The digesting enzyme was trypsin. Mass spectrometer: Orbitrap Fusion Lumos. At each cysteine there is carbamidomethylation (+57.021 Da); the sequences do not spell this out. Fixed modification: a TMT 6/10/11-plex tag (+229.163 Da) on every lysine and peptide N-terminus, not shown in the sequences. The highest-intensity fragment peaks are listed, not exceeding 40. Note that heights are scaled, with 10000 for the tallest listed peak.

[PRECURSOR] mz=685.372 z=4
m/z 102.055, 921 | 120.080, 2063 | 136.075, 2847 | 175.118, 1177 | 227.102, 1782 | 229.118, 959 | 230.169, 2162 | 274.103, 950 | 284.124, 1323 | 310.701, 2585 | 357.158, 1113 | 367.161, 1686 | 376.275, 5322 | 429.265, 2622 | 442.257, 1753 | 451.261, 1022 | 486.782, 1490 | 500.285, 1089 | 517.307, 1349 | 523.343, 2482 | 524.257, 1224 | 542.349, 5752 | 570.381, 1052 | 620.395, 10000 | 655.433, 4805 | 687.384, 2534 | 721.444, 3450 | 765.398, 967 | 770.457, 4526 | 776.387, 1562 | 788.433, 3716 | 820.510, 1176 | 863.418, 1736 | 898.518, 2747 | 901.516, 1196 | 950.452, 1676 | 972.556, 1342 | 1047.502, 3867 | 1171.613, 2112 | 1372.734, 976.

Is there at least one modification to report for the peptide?
Affirmative: deamidation on N5.

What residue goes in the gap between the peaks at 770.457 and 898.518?
The gap comes to 128.061. The residue that fits is glutamine (Q), residue mass 128.059.

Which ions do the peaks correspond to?
| m/z | ion |
|---|---|
| 376.275 | y1 +K |
| 523.343 | y2 +F |
| 620.395 | y3 +P |
| 310.701 | y3 2+ |
| 721.444 | y4 +T |
| 820.510 | y5 +V |
| 429.265 | b2 +QA |
| 542.349 | b3 +L |
| 655.433 | b4 +L |
| 770.457 | b5 +N[Deamidated] |
| 898.518 | b6 +Q |
| 1171.613 | b9 +TGD |
| 227.102 | internal PE |
| 229.118 | internal LN[Deamidated] |
| 274.103 | internal TGD |
| 284.124 | internal PEG |
| 102.055 | imm. E |
| 120.080 | imm. F |
| 136.075 | imm. Y |
| 230.169 | tag ion |

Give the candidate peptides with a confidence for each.
QALLN[Deamidated]QTGDVTPEGTYVTPFK (very high, 98%)

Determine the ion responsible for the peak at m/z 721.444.
The annotation at m/z 721.444 is y4, which stands for the last 4 residues (TPFK), charge 1+.

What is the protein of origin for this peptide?
Acyl-coenzyme A oxidase (ACOX3, A0ABI7Z2U2), residues 271 to 291.

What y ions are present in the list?
y1, y2, y3, y4 and y5.